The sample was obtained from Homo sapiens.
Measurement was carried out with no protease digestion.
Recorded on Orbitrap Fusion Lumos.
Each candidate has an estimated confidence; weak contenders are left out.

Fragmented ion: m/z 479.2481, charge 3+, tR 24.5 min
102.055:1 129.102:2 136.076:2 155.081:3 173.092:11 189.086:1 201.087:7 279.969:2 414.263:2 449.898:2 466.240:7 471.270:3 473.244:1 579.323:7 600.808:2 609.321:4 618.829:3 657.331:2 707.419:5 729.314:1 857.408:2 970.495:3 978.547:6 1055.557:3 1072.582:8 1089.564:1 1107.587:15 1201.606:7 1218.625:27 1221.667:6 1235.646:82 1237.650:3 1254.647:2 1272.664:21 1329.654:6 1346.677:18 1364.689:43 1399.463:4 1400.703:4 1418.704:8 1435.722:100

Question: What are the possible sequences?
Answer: AEQERDKLQRY
Estimated confidence: 99%
Next best: none

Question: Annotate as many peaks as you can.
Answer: 102.055 imm. E; 136.076 imm. Y; 173.092 a2; 201.087 b2; 466.240 y3; 473.244 prec-H2O+++; 579.323 y4; 609.321 y9-H2O++; 618.829 b10-H2O++; 707.419 y5; 729.314 b6; 857.408 b7; 970.495 b8; 978.547 y7; 1107.587 y8; 1218.625 y9-NH3; 1235.646 y9; 1254.647 b10; 1346.677 y10-H2O; 1364.689 y10; 1435.722 prec

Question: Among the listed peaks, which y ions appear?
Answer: y3, y4, y5, y7, y8, y9 and y10.

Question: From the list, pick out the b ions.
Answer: b2, b6, b7, b8 and b10.